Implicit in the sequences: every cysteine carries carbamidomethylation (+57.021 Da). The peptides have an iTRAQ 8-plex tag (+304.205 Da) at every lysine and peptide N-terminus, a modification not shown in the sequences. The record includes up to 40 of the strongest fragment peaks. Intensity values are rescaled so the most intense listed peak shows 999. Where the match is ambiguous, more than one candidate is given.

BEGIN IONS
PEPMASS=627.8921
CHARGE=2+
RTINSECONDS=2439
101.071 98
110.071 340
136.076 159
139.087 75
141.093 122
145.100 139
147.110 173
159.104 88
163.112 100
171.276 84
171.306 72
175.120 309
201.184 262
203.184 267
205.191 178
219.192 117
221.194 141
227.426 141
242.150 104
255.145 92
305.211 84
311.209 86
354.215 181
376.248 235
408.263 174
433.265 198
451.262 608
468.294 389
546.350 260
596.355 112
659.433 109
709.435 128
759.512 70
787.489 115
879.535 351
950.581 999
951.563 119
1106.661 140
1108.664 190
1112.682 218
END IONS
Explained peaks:
* 175.120 = y1 +R
* 468.294 = y4 +PPV
* 596.355 = y5 +Q
* 709.435 = y6 +L
* 879.535 = y8 +GL
* 376.248 = b1 +A
* 433.265 = b2 +G
* 546.350 = b3 +L
* 659.433 = b4 +L
* 787.489 = b5 +Q
* 354.215 = y3-NH3
* 451.262 = y4-NH3
* 101.071 = Imm-Q
* 305.211 = tag ion
Top candidate: AGLLQPPVR (0.99)
Modified residues: only the fixed ones
Molecular formula: C50[13C]7H99N16[15N]O14
Error: -5.3 ppm
Backbone bonds with an ion: 6 of 8
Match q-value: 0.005
Neutral mass: 1253.770 Da
Order taken from the database: P6-V8

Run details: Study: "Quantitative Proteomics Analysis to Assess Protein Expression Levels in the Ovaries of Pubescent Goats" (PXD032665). Sample from Capra hircus. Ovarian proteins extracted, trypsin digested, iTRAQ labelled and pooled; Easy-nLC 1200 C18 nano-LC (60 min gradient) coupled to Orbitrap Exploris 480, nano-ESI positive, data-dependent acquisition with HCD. Conditions of this sample: strain: Anhui white goat; material: ovary; itraq mix: prepubertal and pubertal ovaries. Proteolysis: trypsin.